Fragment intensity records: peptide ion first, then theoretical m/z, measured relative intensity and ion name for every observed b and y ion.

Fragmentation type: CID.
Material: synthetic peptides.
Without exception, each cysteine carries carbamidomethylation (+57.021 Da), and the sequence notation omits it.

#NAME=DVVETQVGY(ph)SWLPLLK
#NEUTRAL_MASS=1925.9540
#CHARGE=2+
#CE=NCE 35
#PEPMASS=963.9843
# m/z  Abundance  ion
314.171  2  b3
373.281  2  y3
443.214  8  b4
470.334  87  y4
544.261  6  b5
550.283  1  y8 2+
578.794  1  y9 2+
583.418  18  y5
628.328  4  y10 2+
672.320  8  b6
692.357  6  y11 2+
742.881  5  y12 2+
769.497  21  y6
771.388  40  b7
807.402  11  y13 2+
828.410  37  b8
856.529  39  y7
906.471  18  y15 2+
1071.439  20  b9
1099.559  25  y8
1156.580  100  y9
1158.471  13  b10
1255.649  42  y10
1344.551  9  b11
1383.707  3  y11
1457.635  79  b12
1484.755  11  y12
1554.688  1  b13
1613.797  4  y13
1667.772  6  b14
1780.856  10  b15
$$$$

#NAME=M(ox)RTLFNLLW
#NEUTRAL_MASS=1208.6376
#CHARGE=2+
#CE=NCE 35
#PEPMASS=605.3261
# m/z  Abundance  ion
205.097  28  y1
304.144  1  b2
318.181  21  y2
390.197  2  b6 2+
431.265  2  y3
446.739  58  b7 2+
503.281  100  b8 2+
518.276  4  b4
545.308  4  y4
665.344  7  b5
692.377  2  y5
779.387  8  b6
892.471  50  b7
1005.555  95  b8
$$$$

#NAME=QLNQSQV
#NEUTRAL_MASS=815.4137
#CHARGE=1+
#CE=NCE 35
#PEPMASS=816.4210
# m/z  Abundance  ion
246.145  3  y2
333.177  7  y3
356.193  18  b3
461.235  6  y4
484.251  42  b4
571.283  31  b5
575.278  61  y5
688.362  3  y6
699.342  100  b6
$$$$

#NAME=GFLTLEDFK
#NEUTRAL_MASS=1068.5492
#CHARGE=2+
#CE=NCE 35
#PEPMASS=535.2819
# m/z  Abundance  ion
205.097  21  b2
269.629  2  y4 2+
294.181  18  y2
318.181  27  b3
409.208  15  y3
419.229  29  b4
433.237  35  y7 2+
506.771  61  y8 2+
651.335  33  y5
661.356  8  b6
752.383  100  y6
776.383  11  b7
865.467  58  y7
923.451  13  b8
$$$$

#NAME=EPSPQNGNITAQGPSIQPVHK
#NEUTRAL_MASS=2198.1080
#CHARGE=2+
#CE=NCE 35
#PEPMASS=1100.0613
# m/z  Abundance  ion
480.293  36  y4
608.352  7  y5
905.520  29  y8
943.498  100  y18 2+
962.542  79  y9
987.014  86  y19 2+
1027.009  14  b20 2+
1035.540  43  y20 2+
1161.637  29  y11
1262.685  57  y12
1375.769  14  y13
1489.812  14  y14
1546.834  14  y15
$$$$

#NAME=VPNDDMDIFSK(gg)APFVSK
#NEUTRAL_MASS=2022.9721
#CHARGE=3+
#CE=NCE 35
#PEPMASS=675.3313
# m/z  Abundance  ion
234.145  12  y2
333.213  7  y3
426.198  2  b4
445.758  22  y7 2+
480.282  7  y4
489.274  73  y8 2+
541.225  7  b5
562.809  49  y9 2+
577.334  100  y5
619.351  37  y10 2+
648.372  83  y6
688.811  5  b11 2+
724.330  2  b12 2+
742.384  10  y12 2+
772.856  2  b13 2+
787.293  49  b7
799.898  7  y13 2+
846.390  5  b14 2+
857.411  7  y14 2+
890.509  24  y7
895.925  7  b15 2+
900.377  46  b8
914.433  51  y15 2+
939.441  5  b16 2+
962.959  34  y16 2+
977.541  34  y8
1047.445  20  b9
1124.610  10  y9
1134.477  5  b10
$$$$

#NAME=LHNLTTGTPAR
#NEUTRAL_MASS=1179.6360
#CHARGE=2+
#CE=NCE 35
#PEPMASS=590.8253
# m/z  Abundance  ion
175.119  1  y1
251.150  46  b2
343.209  12  y3
365.193  17  b3
444.257  7  y4
468.251  2  b9 2+
478.277  18  b4
501.278  16  y5
534.283  29  y10 2+
579.325  10  b5
602.326  21  y6
680.373  8  b6
703.373  44  y7
737.394  4  b7
816.457  23  y8
838.442  10  b8
930.500  100  y9
1006.532  3  b10
$$$$

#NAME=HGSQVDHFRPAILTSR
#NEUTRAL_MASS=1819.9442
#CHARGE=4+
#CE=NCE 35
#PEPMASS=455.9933
# m/z  Abundance  ion
175.119  3  y1
195.088  7  b2
238.645  3  y4 2+
255.127  4  b5 2+
262.151  5  y2
282.120  2  b3
355.506  5  b9 3+
363.199  38  y3
379.232  5  y7 2+
381.170  14  b7 2+
387.856  2  b10 3+
399.900  100  y10 3+
410.178  27  b4
411.535  30  b11 3+
438.242  19  y11 3+
449.230  14  b12 3+
471.265  4  y12 3+
476.283  33  y4
486.925  16  b13 3+
509.247  13  b5
520.607  6  b14 3+
530.817  56  y9 2+
532.755  8  b9 2+
542.962  12  y14 3+
549.618  10  b15 3+
561.969  89  y15 3+
589.367  6  y5
599.346  83  y10 2+
616.800  27  b11 2+
624.274  32  b6
656.860  54  y11 2+
660.404  3  y6
673.342  37  b12 2+
706.394  11  y12 2+
729.884  6  b13 2+
757.457  8  y7
761.333  2  b7
770.423  2  y13 2+
$$$$

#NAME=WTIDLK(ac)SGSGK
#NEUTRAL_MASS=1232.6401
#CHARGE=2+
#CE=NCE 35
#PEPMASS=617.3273
# m/z  Abundance  ion
204.134  3  y2
288.134  21  b2
291.166  5  y3
348.188  13  y4
401.218  2  b3
417.222  3  y8 2+
435.220  51  y5
473.764  8  y9 2+
516.245  12  b4
605.325  45  y6
629.329  6  b5
718.409  23  y7
799.435  7  b6
833.436  68  y8
886.467  2  b7
943.488  1  b8
946.520  100  y9
1030.520  3  b9
1047.568  15  y10
1087.542  2  b10
$$$$